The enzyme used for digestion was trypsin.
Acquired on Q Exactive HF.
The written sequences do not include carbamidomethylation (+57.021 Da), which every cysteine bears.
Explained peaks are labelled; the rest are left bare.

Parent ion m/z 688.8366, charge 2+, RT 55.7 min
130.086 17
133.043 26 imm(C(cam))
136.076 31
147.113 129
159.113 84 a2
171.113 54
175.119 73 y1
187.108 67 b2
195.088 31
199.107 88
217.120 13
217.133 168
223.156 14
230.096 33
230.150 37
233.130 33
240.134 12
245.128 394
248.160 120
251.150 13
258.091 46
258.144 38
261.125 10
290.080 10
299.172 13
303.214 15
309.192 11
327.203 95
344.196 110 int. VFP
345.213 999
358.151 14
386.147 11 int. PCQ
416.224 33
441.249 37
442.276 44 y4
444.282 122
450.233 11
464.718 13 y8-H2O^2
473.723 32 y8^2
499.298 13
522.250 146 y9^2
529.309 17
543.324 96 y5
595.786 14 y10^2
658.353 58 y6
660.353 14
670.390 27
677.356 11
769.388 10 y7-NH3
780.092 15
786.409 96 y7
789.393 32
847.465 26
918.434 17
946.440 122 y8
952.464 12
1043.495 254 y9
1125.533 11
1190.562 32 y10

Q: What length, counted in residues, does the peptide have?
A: It contains 12 residues.

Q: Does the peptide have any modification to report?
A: No, none.

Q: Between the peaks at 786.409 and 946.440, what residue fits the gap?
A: The match is cysteine (C) with carbamidomethylation: gap 160.031, residue mass 160.031.

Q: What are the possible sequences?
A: SVFPCQDTPAVR - almost certain

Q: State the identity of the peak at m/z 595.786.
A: m/z 595.786 is labelled y10^2, which refers to the last 10 residues (FPCQDTPAVR), charge 2+.

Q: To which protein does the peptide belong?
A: soluble epoxide hydrolase (KK1_031316, A0A151RX11), residues 137 to 148.